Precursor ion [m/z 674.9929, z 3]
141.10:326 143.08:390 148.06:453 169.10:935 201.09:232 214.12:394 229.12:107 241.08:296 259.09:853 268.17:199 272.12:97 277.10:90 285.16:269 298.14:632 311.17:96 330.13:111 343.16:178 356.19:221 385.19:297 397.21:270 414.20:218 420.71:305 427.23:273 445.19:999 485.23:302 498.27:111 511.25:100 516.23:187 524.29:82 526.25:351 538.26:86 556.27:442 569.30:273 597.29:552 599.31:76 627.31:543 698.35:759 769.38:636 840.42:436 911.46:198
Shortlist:
* AAAAEAAAAAAAAPAVEEAPAEE (confident, 99%)
Formula: C85H135N23O34
Theoretical neutral mass: 2021.9542 Da
Precursor mass error: +1.3 ppm
Bond coverage: 15 of 22
Observed mass: 2021.957 Da
Cleavage: one end was not made by the enzyme
Residues the ladder does not order: A13-E18, P20-A21
Peak assignments:
141.10 326 int(AP-CO)
143.08 390 b2
148.06 453 y1
169.10 935 int(AP)
201.09 232 int(AE)
214.12 394 b3
229.12 107 int(VE)
241.08 296 ?
259.09 853 y2-H2O
268.17 199 int(PAV)
272.12 97 int(AAE)
277.10 90 y2
285.16 269 b4
298.14 632 int(EAP)
311.17 96 int(AAAP)
330.13 111 y3-H2O
343.16 178 int(AAAE)
356.19 221 ?
385.19 297 ?
397.21 270 int(PAVE)
414.20 218 b5
420.71 305 ?
427.23 273 ?
445.19 999 y4
485.23 302 b6
498.27 111 ?
511.25 100 ?
516.23 187 y5
524.29 82 ?
526.25 351 int(PAVEE)
538.26 86 b7-H2O
556.27 442 b7
569.30 273 ?
597.29 552 int(PAVEEA)
599.31 76 a8
627.31 543 b8
698.35 759 b9
769.38 636 b10
840.42 436 b11
911.46 198 b12

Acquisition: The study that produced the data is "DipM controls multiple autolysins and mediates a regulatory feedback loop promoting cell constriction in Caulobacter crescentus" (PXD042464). Source organism: Caulobacter vibrioides. Formaldehyde-crosslinked cells grown in M2G with xylose were lysed (French press, Triton X-100), anti-FLAG magnetic bead pull-down, on-bead trypsin digestion, C18 cleanup, LC-MS/MS on Q Exactive Plus. Cleavage enzyme: trypsin. The fragmentation method was HCD, and the measurements were made on Q Exactive Plus.